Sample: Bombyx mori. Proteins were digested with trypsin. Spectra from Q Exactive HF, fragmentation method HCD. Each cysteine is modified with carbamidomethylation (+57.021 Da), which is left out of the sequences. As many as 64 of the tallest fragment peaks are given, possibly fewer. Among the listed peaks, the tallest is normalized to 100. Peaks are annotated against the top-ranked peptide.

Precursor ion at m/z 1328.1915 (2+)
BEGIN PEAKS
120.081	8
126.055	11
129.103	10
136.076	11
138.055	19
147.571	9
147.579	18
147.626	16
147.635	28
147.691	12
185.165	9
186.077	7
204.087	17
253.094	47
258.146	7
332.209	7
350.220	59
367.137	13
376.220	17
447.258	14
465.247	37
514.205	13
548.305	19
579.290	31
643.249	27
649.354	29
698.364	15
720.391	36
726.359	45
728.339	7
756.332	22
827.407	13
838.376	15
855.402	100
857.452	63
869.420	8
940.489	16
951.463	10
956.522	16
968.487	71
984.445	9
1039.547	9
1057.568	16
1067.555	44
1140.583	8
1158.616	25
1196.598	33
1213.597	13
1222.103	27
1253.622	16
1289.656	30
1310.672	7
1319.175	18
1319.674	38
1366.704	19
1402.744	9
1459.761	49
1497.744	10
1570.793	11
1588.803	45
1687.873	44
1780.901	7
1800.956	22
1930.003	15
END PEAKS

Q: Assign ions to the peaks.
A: 376.22 is y3, 447.26 is y4, 548.31 is y5, 649.35 is y6, 720.39 is y7, 857.45 is y8, 956.52 is y9, 1057.57 is y10, 1158.62 is y11, 1289.66 is y12, 1402.74 is y13, 1459.76 is y14, 1588.80 is y15, 1687.87 is y16, 1800.96 is y17, 1930.00 is y18, 1222.10 is y22^2, 350.22 is b3, 465.25 is b4, 579.29 is b5, 726.36 is b6, 855.40 is b7, 968.49 is b8, 1067.56 is b9, 1196.60 is b10, 1253.62 is b11, 1366.70 is b12, 1497.74 is b13, 1140.58 is b21^2, 129.10 is y1-H2O, 258.15 is y2-NH3, 1039.55 is y10-H2O, 1570.79 is y15-H2O, 1213.60 is y22-NH3^2, 332.21 is b3-H2O, 838.38 is b7-NH3, 951.46 is b8-NH3, 1780.90 is b16-H2O, 185.17 is a2, 698.36 is a6, 827.41 is a7, 940.49 is a8, 1319.18 is precursor-H2O^2, 1319.67 is precursor-NH3^2, 253.09 is internal HD, 367.14 is internal HDN, 514.21 is internal HDNF, 120.08 is F immonium

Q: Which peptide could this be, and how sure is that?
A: VIHDNFEIVEGLMTTVHATTATQK
Chance of being right: 99%
Competing matches: none close

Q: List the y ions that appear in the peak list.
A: y3, y4, y5, y6, y7, y8, y9, y10, y11, y12, y13, y14, y15, y16, y17, y18 and y22.

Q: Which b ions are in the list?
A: b3, b4, b5, b6, b7, b8, b9, b10, b11, b12, b13 and b21.